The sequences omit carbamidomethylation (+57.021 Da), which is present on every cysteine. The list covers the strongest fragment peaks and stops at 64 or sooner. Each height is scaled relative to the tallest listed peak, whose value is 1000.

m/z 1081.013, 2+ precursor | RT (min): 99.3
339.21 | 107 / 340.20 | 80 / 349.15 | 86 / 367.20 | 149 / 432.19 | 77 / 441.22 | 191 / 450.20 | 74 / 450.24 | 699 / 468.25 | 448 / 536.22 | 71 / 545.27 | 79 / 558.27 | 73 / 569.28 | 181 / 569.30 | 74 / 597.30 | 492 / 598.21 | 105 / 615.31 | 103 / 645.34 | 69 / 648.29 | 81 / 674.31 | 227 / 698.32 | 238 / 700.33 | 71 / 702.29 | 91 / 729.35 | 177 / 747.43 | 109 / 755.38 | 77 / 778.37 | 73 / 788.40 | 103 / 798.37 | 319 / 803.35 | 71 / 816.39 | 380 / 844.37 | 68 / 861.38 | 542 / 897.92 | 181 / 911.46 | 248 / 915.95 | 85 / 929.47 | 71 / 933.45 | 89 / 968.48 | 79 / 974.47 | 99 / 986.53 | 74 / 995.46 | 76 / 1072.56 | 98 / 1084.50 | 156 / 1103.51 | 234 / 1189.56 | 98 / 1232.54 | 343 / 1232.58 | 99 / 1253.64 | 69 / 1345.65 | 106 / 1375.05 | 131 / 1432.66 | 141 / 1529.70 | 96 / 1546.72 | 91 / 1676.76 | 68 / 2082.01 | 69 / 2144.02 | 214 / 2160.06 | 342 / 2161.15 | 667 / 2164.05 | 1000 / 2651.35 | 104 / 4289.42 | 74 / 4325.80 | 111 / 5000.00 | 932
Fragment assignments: y3+ 441.22, y4+ 569.28, y5+ 698.32, y6+ 861.38, y7+ 974.47, y8+ 1103.51, y9+ 1232.54, y10+ 1345.65, y11+ 1432.66, y12+ 1546.72, y14++ 897.92, b4+ 367.20, b5+ 468.25, b6+ 615.31, b7+ 729.35, b8+ 816.39, b9+ 929.47, y12-NH3+ 1529.70, y13-NH3+ 1676.76, b5-H2O+ 450.24, b6-H2O+ 597.30, b8-H2O+ 798.37, b9-H2O+ 911.46, int. FNS 349.15, int. TFNS 450.20
Sequence: [Gln->pyro-Glu]-QGVVTFNSIEELYEQYMK (prob. 0.99)
Formula: C98H145N21O32S | Bonds covered: 12 of 17 | Precursor neutral mass: 2160.011 Da | Residues the ladder does not order: Q1-V4, Y16-K18

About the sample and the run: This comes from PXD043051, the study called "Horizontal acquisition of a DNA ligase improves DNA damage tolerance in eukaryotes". Material from Adineta vaga was analysed. The proteins underwent trypsin digestion. The mass spectrometer was timsTOF Pro.